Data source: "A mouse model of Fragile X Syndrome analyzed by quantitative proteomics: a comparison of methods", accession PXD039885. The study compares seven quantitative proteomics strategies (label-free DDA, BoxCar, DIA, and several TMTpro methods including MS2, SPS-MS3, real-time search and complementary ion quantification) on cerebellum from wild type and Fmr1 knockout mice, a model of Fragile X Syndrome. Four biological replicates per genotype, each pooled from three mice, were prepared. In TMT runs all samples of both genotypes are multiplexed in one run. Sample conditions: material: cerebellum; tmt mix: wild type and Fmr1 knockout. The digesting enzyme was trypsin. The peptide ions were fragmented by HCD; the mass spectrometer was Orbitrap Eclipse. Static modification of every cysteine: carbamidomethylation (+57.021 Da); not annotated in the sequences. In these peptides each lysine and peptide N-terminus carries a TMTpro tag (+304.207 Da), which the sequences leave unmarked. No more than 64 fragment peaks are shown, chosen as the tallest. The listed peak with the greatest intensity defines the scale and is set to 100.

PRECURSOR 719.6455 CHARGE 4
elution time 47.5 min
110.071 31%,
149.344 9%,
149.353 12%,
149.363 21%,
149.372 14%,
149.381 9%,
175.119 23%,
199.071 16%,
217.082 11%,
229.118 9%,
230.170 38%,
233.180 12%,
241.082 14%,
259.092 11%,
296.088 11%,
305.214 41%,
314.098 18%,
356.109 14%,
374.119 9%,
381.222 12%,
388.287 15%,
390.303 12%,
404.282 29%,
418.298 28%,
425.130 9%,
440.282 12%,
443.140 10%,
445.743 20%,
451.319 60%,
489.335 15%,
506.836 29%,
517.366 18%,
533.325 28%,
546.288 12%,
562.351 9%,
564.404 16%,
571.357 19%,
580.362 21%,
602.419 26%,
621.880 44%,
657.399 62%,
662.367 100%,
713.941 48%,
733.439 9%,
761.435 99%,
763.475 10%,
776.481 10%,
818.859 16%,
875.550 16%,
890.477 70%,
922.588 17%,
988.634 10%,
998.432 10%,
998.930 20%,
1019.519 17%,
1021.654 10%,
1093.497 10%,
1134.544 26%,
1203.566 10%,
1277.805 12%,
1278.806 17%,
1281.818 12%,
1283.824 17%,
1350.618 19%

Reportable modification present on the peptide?
No.

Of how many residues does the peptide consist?
It contains 17 residues.

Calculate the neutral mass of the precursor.
Using (m/z − 1.00728) × 4, the mass is 2874.553 Da.

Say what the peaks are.
451.319	y1
580.362	y2
506.836	y3(2+)
571.357	y4(2+)
621.880	y5(2+)
657.399	y6(2+)
713.941	y7(2+)
763.475	y8(2+)
404.282	b1
533.325	b2
662.367	b3
761.435	b4
890.477	b5
1019.519	b6
1134.544	b7
1350.618	b9
562.351	y2-H2O
1203.566	b8-H2O
733.439	a4
199.071	SE-H2O internal
217.082	SE internal
229.118	EV internal
241.082	EE-H2O internal
259.092	EE internal
356.109	EED-H2O internal
374.119	EED internal
305.214	cleaved tag

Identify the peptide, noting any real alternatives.
VEEVEEDSEVLATEKEK (confidence 0.99)

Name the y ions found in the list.
y1, y2, y3, y4, y5, y6, y7 and y8.

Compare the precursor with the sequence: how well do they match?
The error is -0.1 ppm relative to the theoretical m/z of 719.6456.